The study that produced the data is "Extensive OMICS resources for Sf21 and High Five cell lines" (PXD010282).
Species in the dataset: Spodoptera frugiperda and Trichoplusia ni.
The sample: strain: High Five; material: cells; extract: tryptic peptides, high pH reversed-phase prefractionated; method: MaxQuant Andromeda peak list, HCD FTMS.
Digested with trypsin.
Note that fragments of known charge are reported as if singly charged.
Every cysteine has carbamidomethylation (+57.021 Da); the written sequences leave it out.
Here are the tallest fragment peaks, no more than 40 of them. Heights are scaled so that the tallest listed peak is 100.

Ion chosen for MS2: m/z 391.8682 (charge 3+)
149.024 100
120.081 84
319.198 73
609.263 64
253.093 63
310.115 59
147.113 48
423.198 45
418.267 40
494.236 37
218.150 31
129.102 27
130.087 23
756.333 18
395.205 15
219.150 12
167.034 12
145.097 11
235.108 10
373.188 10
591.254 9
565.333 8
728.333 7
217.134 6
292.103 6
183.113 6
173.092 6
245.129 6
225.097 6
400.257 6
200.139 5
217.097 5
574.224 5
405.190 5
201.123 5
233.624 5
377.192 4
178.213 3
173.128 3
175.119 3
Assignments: y1+ +K (147.113); y2+ +A (218.150); y3+ +T (319.198); y4+ +V (418.267); y5+ +F (565.333); b2+ +DH (253.093); b3+ +G (310.115); b4+ +L (423.198); b5+ +A (494.236); b6+ +D (609.263); b7+ +F (756.333); y1-H2O+ (129.102); y1-NH3+ (130.087); y2-H2O+ (200.139); y2-NH3+ (201.123); y4-H2O+ (400.257); b3-H2O+ (292.103); b4-H2O+ (405.190); b6-H2O+ (591.254); a2+ (225.097); a4+ (395.205); a7+ (728.333); internal-TA-CO (145.097); internal-TA (173.092); Imm-F (120.081)
Peptide: DHGLADFVTAK (0.99)
Mods: none
Molecular formula: C52H80N14O17
Calculated monoisotopic mass: 1172.5826 Da
Bond coverage: 9 of 10
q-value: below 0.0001
Protein: tRNA (adenine(58)-N(1))-methyltransferase catalytic subunit TRMT61A (LOC113499542, A0A7E5W5U5)
Protein positions: 157-167
Organism: Trichoplusia ni
Observed mass: 1172.583 Da